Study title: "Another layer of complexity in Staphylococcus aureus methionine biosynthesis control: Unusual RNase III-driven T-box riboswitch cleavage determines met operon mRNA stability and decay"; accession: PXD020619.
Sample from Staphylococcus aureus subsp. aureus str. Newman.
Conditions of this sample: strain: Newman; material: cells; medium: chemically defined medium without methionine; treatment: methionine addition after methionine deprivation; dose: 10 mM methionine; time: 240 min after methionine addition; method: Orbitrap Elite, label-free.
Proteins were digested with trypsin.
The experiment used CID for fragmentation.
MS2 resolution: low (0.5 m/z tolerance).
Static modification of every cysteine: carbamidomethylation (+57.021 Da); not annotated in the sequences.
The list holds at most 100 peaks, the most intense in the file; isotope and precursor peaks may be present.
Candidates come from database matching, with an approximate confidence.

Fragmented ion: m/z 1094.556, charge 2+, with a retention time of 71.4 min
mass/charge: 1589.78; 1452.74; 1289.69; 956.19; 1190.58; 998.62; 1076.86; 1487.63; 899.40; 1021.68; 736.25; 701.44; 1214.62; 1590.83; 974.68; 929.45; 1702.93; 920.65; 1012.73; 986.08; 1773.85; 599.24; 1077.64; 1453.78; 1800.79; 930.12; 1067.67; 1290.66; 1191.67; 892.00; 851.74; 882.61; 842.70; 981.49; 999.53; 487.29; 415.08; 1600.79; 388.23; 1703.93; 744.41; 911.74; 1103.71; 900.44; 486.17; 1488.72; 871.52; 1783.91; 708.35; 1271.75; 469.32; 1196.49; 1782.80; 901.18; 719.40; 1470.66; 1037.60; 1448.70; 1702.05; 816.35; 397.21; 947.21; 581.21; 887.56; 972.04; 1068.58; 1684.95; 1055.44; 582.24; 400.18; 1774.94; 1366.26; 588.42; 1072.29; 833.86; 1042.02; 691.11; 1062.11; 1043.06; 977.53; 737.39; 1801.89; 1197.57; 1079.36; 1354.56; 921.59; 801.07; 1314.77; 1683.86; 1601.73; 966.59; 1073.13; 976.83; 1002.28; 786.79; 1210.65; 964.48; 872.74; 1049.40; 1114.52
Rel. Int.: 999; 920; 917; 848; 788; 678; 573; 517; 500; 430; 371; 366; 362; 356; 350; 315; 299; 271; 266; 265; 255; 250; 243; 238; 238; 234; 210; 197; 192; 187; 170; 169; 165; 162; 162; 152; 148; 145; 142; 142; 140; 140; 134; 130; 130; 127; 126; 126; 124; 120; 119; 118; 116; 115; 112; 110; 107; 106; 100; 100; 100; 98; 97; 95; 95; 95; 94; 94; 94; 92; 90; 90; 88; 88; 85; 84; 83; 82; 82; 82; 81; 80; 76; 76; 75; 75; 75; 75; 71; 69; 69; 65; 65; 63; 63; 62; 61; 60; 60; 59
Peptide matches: {"NYHALHYVSEGTDLTVGLAK": "near certain, 99%"}
Modifications: none | Calculated mass: 2187.0960 Da | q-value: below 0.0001
Peaks accounted for: 388.23 (y4), 487.29 (y5), 588.42 (y6), 701.44 (y7), 816.35 (y8), 974.68 (y10), 1103.71 (y11), 1190.58 (y12), 1289.69 (y13), 1452.74 (y14), 1589.78 (y15), 1702.93 (y16), 1773.85 (y17), 887.56 (y17^2), 956.19 (y18^2), 1037.60 (y19^2), 415.08 (b3), 486.17 (b4), 599.24 (b5), 736.25 (b6), 899.40 (b7), 998.62 (b8), 1214.62 (b10), 1487.63 (b13), 1600.79 (b14), 801.07 (b14^2), 1800.79 (b16), 929.45 (b17^2), 986.08 (b18^2), 1021.68 (b19^2), 469.32 (y5-H2O), 397.21 (b3-H2O), 581.21 (b5-H2O), 719.40 (b6-NH3), 981.49 (b8-NH3), 1196.49 (b10-H2O), 1354.56 (b12-H2O), 1470.66 (b13-NH3), 1683.86 (b15-H2O), 1782.80 (b16-H2O), 708.35 (a6), 737.39 (b6 13C), 999.53 (b8 13C), 1191.67 (y12 13C), 1290.66 (y13 13C), 1453.78 (y14 13C), 1488.72 (b13 13C), 1590.83 (y15 13C), 1601.73 (b14 13C), 1703.93 (y16 13C), 1774.94 (y17 13C), 1783.91 (b16-H2O 13C), 1801.89 (b16 13C)